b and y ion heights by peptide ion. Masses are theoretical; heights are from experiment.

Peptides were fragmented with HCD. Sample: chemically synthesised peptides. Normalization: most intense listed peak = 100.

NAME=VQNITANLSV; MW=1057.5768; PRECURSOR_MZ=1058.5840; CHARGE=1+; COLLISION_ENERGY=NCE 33
mz	Abund	ion
205.118	1	y2
228.134	100	b2
318.202	2	y3
342.177	97	b3
432.245	1	y4
455.261	23	b4
556.309	7	b5
604.330	1	y6
627.346	22	b6
741.389	8	b7
854.473	11	b8
END

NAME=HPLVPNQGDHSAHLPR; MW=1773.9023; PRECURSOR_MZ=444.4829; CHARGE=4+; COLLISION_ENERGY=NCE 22
mz	Abund	ion
193.132	1	y3++
235.119	11	b2
261.661	2	y4++
272.172	16	y2
272.666	9	b5++
329.687	11	b6++
330.502	2	y9+++
348.203	11	b3
373.188	7	y10+++
385.256	9	y3
393.716	7	b7++
409.225	12	y7++
443.553	71	y12+++
447.271	95	b4
464.225	2	b13+++
466.738	12	y8++
476.576	3	y13+++
495.249	100	y9++
501.920	2	b14+++
546.622	45	y15+++
559.279	30	y10++
616.300	17	y11++
658.367	14	b6
664.826	29	y12++
680.384	2	y6
695.834	6	b13++
714.361	2	y13++
END

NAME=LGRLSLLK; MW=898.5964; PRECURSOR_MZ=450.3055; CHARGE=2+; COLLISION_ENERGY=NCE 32
mz	Abund	ion
147.113	62	y1
260.197	18	y2
264.169	2	b5++
320.711	2	b6++
327.214	5	b3
393.763	3	y7++
440.298	2	b4
460.313	1	y4
527.330	20	b5
573.397	2	y5
640.414	100	b6
753.498	70	b7
786.520	6	y7
END

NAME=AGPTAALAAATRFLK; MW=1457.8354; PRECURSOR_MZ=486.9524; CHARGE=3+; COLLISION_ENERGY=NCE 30
mz	Abund	ion
129.066	21	b2
226.119	7	b3
327.166	10	b4
398.203	7	b5
403.748	7	y7++
439.266	31	y8++
495.808	5	y9++
531.327	86	y10++
566.846	100	y11++
617.369	95	y12++
665.896	29	y13++
694.406	17	y14++
735.451	17	y6
806.488	24	y7
877.525	38	y8
1061.647	7	y10
END

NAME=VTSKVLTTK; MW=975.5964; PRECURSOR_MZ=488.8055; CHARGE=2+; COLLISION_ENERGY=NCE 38
mz	Abund	ion
147.113	100	y1
201.123	37	b2
248.160	49	y2
345.231	16	y6++
349.208	59	y3
388.747	30	y7++
416.250	32	b4
439.271	44	y8++
462.292	71	y4
515.319	10	b5
561.361	81	y5
628.403	6	b6
689.456	37	y6
776.488	76	y7
877.535	48	y8
END

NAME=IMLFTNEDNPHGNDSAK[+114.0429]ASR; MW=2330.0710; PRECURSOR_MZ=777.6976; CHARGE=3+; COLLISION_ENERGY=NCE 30
mz	Abund	ion
175.119	12	y1
245.132	99	b2
333.188	11	y3
358.216	21	b3
578.776	23	y10++
627.303	32	y11++
684.324	15	y12++
733.395	17	y6
741.838	28	y13++
742.335	15	b13++
806.359	19	y14++
863.380	51	y15++
913.904	87	y16++
962.465	9	y8
987.438	80	y17++
1019.486	44	y9
1035.471	28	b18++
1043.980	100	y18++
1109.501	16	y19++
1156.545	14	y10
1253.598	32	y11
1367.641	12	y12
END

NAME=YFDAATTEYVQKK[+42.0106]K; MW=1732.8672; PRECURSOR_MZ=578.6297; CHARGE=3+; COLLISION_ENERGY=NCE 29
mz	Abund	ion
147.113	8	y1
311.139	16	b2
317.218	9	y2
418.255	3	y6++
426.166	11	b3
445.313	9	y3
533.301	10	y8++
573.372	9	y4
583.824	24	y9++
619.343	24	y10++
654.862	29	y11++
672.440	10	y5
712.375	100	y12++
785.909	36	y13++
835.504	17	y6
964.546	11	y7
1065.594	15	y8
1166.642	10	y9
1237.679	3	y10
1308.716	1	y11
END

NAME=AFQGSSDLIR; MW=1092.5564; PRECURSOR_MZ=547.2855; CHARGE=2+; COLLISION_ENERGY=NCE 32
mz	Abund	ion
175.119	17	y1
219.113	20	b2
288.203	10	y2
345.693	2	y6++
347.171	5	b3
401.287	22	y3
404.193	2	b4
438.233	5	y8++
511.767	2	y9++
516.314	12	y4
603.346	13	y5
690.378	17	y6
747.400	100	y7
875.458	41	y8
END

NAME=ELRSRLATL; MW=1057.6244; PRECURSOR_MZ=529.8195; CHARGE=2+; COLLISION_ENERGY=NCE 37
mz	Abund	ion
132.102	27	y1
233.150	46	y2
243.134	7	b2
321.688	22	b5++
378.230	7	b6++
399.235	12	b3
408.756	54	y7++
413.748	17	b7++
464.272	56	b8++
465.298	100	y8++
573.372	7	y5
660.404	41	y6
END

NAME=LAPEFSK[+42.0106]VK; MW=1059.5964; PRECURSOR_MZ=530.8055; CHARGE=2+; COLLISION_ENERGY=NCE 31
mz	Abund	ion
147.113	2	y1
185.128	6	b2
246.181	1	y2
416.287	2	y3
438.745	100	y7++
474.263	2	y8++
503.319	6	y4
650.387	31	y5
779.430	19	y6
876.483	20	y7
947.520	1	y8
END

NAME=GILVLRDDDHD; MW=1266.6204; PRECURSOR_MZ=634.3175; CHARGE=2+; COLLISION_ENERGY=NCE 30
mz	Abund	ion
171.113	29	b2
271.104	52	y2
284.197	58	b3
383.265	12	b4
386.131	40	y3
443.188	6	y7++
492.723	22	y8++
501.158	12	y4
549.265	71	y9++
567.799	58	b10++
605.807	7	y10++
616.185	7	y5
652.450	6	b6
767.477	17	b7
772.286	18	y6
882.504	46	b8
885.370	50	y7
984.438	41	y8
997.531	100	b9
1097.522	36	y9
END

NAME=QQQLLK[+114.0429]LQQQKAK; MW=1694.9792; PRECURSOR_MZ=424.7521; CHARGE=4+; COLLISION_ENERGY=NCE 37
mz	Abund	ion
147.113	100	y1
218.150	89	y2
257.124	94	b2
346.245	63	y3
365.714	11	y6++
385.183	71	b3
422.256	45	y7++
474.303	45	y4
498.267	31	b4
543.325	23	y8++
547.819	4	b8++
599.867	9	y9++
602.362	67	y5
611.351	8	b5
730.421	51	y6
843.505	56	y7
853.489	5	b6
END

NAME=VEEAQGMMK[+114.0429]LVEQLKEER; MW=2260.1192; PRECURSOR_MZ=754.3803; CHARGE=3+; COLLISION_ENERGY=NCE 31
mz	Abund	ion
175.119	13	y1
229.118	64	b2
304.162	13	y2
358.161	26	b3
401.725	3	y6++
429.198	9	b4
433.204	14	y3
466.246	6	y7++
515.780	6	y8++
557.257	4	b5
561.299	17	y4
572.322	6	y9++
674.383	10	y5
693.391	20	y10++
758.911	25	y11++
802.442	16	y6
824.431	15	y12++
852.942	100	y13++
916.971	38	y14++
931.484	33	y7
952.490	46	y15++
1017.011	70	y16++
1030.553	26	y8
1081.533	21	y17++
1143.637	21	y9
1231.581	3	b10
1385.775	6	y10
1516.815	3	y11
END

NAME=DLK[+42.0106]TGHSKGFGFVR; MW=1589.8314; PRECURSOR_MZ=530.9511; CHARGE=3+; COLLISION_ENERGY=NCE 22
mz	Abund	ion
175.119	1	y1
229.118	15	b2
399.224	21	b3
405.735	2	y7++
421.256	1	y3
449.251	10	y8++
455.243	29	b8++
478.277	7	y4
483.754	3	b9++
500.271	3	b4
517.780	5	y9++
546.291	20	y10++
557.293	5	b5
596.815	85	y11++
625.346	3	y5
681.867	100	y12++
682.367	95	y6
694.352	4	b6
781.384	1	b7
897.494	1	y8
END